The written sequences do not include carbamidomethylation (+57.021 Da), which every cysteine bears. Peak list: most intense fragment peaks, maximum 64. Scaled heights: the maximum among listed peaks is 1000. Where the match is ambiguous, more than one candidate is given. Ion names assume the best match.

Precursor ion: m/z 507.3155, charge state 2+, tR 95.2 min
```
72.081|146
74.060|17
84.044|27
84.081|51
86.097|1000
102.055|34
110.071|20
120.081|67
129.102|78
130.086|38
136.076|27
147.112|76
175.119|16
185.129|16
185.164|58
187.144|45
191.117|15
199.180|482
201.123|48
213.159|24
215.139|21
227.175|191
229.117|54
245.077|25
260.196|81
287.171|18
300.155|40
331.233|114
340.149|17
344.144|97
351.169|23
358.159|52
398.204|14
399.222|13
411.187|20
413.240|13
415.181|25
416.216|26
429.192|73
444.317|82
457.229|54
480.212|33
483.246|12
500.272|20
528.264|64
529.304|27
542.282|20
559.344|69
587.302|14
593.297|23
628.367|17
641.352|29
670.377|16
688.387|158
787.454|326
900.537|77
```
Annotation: y1 +K = 147.11, y2 +L = 260.20, y3 +A = 331.23, y4 +I = 444.32, y5 +D = 559.34, y6 +E = 688.39, y7 +V = 787.45, y8 +L = 900.54, b2 +LL = 227.18, y1-H2O = 129.10, y1-NH3 = 130.09, y6-H2O = 670.38, a2 = 199.18, int IA = 185.13, int LV-CO = 185.16, int VE-CO = 201.12, int LV = 213.16, int VE = 229.12, int ED = 245.08, int DIA = 300.16, int EDI-H2O = 340.15, int VED = 344.14, int EDI = 358.16, int DIAL = 413.24, int LVED = 457.23, imm V = 72.08, imm E-H2O = 84.04, imm K-NH3 = 84.08, imm L/I = 86.10, imm E = 102.06
Proposed peptides:
#1 LLVEDIALK	almost certain
Modified residues: none
Monoisotopic mass: 1012.6168 Da
Error: -0.4 ppm
Cleavages seen: 8 of 8
Protein: Hypoxia up-regulated protein 1 (MEDL_67483, A0A8S3VM98)
Location: 793-801
Order not shown by the fragments: none

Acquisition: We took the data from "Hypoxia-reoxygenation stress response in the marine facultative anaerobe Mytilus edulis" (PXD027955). The sample analysed here came from Mytilus edulis. Recorded for this sample: material: digestive gland mitochondria; extract: phosphoprotein enrichment; treatment: normoxic control. Protein cleavage by trypsin. Acquired on Q Exactive.